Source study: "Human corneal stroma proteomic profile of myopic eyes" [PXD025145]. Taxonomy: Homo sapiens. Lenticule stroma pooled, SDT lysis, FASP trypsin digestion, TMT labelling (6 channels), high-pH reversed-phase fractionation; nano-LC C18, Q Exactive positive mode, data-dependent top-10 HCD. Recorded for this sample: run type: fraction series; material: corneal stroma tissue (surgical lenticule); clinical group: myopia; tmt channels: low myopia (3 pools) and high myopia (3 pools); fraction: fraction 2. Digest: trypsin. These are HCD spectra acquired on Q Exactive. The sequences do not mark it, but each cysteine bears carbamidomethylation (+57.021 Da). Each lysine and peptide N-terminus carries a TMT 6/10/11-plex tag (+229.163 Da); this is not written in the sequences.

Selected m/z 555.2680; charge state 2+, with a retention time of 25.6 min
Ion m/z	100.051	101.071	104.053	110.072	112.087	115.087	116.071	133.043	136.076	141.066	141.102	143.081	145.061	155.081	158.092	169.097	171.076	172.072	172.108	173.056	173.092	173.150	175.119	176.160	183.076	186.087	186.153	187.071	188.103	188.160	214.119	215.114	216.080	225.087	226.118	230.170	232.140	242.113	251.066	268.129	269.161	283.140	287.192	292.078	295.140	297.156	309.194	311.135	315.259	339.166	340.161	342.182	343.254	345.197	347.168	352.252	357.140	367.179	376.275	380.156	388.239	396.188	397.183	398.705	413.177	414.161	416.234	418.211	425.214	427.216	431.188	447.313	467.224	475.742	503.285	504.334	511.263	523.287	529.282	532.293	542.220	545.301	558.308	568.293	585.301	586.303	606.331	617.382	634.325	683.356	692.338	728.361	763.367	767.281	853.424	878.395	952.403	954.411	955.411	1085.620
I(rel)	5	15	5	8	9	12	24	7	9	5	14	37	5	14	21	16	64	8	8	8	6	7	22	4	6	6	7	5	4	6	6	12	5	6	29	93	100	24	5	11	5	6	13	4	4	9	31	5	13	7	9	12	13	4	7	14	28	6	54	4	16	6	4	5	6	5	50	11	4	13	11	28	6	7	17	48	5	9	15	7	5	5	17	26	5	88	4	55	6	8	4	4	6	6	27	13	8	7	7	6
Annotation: imm M 104.053 | imm R-NH3 112.087 | imm C(cam) 133.043 | y1-NH3 158.092 | y1 175.119 | y2-NH3 215.114 | tag ion 230.170 | y2 232.140 | a1 315.259 | b1 343.254 | y3 347.168 | b2 503.285 | a3 606.331 | b3 634.325 | b4 763.367 | y6 767.281 | b5 878.395
Peptide: ICMEDGR - 99%
Modified residues: only the fixed ones
Chemical formula: C41[13C]4H77N12[15N]O15S2
Calculated mass: 1108.5208 Da
Mass error: +0.6 ppm
Intensity explained: 24%
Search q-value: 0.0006
Protein: Sushi repeat-containing protein SRPX2 (SRPX2, O60687)
Protein's organism: Homo sapiens
Residues whose order the peaks leave open: none